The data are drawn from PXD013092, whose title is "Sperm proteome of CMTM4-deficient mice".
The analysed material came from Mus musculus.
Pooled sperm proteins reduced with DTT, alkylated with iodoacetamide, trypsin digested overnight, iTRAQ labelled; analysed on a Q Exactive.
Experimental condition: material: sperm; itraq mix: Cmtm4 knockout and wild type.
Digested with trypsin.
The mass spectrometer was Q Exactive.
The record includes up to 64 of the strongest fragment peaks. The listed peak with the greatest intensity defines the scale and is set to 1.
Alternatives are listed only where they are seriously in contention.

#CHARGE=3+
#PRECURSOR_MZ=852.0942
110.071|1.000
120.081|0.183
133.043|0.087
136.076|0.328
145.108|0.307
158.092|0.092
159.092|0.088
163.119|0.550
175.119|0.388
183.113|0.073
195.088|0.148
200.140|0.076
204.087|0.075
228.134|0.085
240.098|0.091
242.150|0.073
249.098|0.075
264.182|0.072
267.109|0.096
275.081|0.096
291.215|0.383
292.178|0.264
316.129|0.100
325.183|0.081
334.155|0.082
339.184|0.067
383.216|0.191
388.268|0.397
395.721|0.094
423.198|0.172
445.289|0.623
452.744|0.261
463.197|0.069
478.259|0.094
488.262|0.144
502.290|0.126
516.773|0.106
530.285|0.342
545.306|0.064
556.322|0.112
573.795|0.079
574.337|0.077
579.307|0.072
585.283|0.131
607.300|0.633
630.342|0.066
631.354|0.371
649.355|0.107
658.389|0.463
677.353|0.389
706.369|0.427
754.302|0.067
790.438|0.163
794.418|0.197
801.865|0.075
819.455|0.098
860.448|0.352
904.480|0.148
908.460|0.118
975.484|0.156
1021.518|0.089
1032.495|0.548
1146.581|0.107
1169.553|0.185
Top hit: [+144.1021]-THFFLNAGNLC[+57.0215]NLNYGEGPK[+144.1021]
Estimated probability: 0.99
Calculated monoisotopic mass: 2553.2678 Da
Explained intensity: 53%
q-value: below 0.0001
From protein: Sorting and assembly machinery component 50 homolog (Samm50, Q8BGH2)
Organism: Mus musculus
Measured neutral mass: 2553.261 Da
Peak labels: {"110.07": "H immonium", "120.08": "F immonium", "133.04": "C(cam) immonium", "136.08": "Y immonium", "145.11": "intact tag", "200.14": "int LN-CO", "228.13": "int LN", "275.08": "int C[+57.0215]N", "291.22": "y1", "339.18": "b4(2+)", "383.22": "b2", "388.27": "y2", "395.72": "b5(2+)", "445.29": "y3", "452.74": "b6(2+)", "488.26": "b7(2+)", "502.29": "a3", "516.77": "b8(2+)", "530.29": "b3", "556.32": "y4-H2O", "573.80": "b9(2+)", "574.34": "y4", "630.34": "b10(2+)", "631.35": "y5", "649.36": "a4", "677.35": "b4", "790.44": "b5", "794.42": "y6", "904.48": "b6", "908.46": "y7", "1146.58": "b9"}